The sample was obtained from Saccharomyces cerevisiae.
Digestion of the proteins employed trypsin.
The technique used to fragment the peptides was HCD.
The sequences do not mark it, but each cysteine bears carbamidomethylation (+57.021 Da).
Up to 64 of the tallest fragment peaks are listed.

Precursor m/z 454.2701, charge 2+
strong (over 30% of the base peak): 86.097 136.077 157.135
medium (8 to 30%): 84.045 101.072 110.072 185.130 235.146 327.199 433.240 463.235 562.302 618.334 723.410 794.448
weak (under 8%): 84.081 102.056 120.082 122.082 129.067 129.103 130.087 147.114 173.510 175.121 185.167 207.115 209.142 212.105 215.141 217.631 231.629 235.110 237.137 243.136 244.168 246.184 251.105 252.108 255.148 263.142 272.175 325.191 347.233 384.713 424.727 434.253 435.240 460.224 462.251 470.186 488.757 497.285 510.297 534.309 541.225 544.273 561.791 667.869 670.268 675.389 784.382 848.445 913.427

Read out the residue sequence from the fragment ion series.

The neutral mass is 906.526 Da for the 2+ precursor at m/z 454.2701.

y ladder (C-terminus first), start = water + proton (19.018):
y1 147.114: +128.096 = K
y2 246.184: +99.070 = V
y3 347.233: +101.049 = T
y4 510.297: +163.064 = Y
y(n) 723.410: +213.113 = perhaps G + R, or N + V (order unknown)
y(n) 794.448: +71.038 = A
From the last y ion up to MH+: 113.08 = L/I

Together the steps give LA[gap 213.113]YTVK, with each open stretch written as its mass. Leu and Ile weigh the same, so both are written L.

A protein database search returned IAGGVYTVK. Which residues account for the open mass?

GGV accounts for the 213.113 gap (calc. 213.111).
Whole peptide: calculated 906.517 Da, measured 906.526.

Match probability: 99%
Peak labels: 84.081 imm(K-NH3), 86.097 imm(L/I), 101.072 internal AG-CO, 129.067 internal AG, 129.103 y1-H2O, 130.087 y1-NH3, 136.077 imm(Y), 147.114 y1, 157.135 a2, 185.130 b2, 235.146 internal VY-CO, 246.184 y2, 263.142 internal VY, 347.233 y3, 510.297 y4, 723.410 y7, 794.448 y8